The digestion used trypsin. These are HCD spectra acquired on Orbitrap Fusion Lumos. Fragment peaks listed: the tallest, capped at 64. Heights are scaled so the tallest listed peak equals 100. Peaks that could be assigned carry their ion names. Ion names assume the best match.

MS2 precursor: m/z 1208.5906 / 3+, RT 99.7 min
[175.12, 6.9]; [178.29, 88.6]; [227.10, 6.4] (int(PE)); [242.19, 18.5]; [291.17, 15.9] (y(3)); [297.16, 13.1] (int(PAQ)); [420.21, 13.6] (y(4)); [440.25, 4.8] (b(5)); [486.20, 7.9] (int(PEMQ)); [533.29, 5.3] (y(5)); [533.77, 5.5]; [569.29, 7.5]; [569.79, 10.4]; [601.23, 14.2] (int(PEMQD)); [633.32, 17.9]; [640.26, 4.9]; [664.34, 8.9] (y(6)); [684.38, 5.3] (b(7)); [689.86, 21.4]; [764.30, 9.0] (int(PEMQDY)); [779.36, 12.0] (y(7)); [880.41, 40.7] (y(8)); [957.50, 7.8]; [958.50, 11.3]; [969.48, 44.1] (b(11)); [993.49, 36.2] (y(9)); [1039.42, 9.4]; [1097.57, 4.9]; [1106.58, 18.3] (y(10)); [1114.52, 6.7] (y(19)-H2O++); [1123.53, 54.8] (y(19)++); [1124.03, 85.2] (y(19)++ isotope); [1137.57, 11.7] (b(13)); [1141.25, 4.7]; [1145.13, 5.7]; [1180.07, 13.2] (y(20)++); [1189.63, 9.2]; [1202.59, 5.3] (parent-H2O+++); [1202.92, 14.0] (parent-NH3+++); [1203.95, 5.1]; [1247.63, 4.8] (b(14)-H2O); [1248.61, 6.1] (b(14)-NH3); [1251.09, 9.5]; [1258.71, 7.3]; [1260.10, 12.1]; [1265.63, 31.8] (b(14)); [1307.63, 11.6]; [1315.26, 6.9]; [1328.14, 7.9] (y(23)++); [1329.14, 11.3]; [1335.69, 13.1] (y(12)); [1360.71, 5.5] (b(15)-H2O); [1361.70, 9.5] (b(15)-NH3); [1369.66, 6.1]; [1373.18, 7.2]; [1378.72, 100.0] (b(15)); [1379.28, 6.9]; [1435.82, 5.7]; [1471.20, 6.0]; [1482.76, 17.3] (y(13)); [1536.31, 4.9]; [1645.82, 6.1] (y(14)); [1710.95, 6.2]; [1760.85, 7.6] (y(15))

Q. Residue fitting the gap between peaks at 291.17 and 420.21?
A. gap=129.04; residue=glutamate (E); residue mass=129.04

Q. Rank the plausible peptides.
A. TPGAIMLGGGNPAQIPEMQDYFQTLLTDMLESGK [0.99]